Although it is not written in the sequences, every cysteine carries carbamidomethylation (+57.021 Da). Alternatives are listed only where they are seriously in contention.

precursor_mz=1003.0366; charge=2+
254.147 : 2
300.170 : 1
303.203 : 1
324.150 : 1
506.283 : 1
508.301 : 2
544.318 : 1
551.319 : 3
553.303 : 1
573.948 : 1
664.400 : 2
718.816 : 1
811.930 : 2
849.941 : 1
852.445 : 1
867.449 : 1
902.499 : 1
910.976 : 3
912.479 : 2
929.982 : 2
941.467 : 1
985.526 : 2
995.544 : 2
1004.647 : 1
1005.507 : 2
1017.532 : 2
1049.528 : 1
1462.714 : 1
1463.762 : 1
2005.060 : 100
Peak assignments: 303.203 [y3 +VGK] | 551.319 [y5 +TF] | 664.400 [y6 +L] | 902.499 [y8 +TH] | 1017.532 [y9 +D] | 867.449 [y17 2+] | 910.976 [y18 2+ +S] | 929.982 [b19 2+] | 254.147 [b3-H2O] | 2005.060 [p]
Top candidate: LASLGTSSTGLDTHLTFVGK, high, 90%
Mods: none | Theoretical neutral mass: 2004.0528 Da | Error: +2.9 ppm | Matched intensity: 82% | Backbone bonds with an ion: 8 of 19 | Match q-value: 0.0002 | Neutral mass: 2004.059 Da

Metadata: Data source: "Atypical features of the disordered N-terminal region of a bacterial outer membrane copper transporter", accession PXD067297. Organism: Caulobacter vibrioides NA1000. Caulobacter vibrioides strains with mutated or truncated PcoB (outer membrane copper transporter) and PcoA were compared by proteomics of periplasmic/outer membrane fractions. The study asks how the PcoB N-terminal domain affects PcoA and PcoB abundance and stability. Sample details: strain: NA1000; medium: PYE. Enzyme used for proteolysis: trypsin. MS used: timsTOF Pro.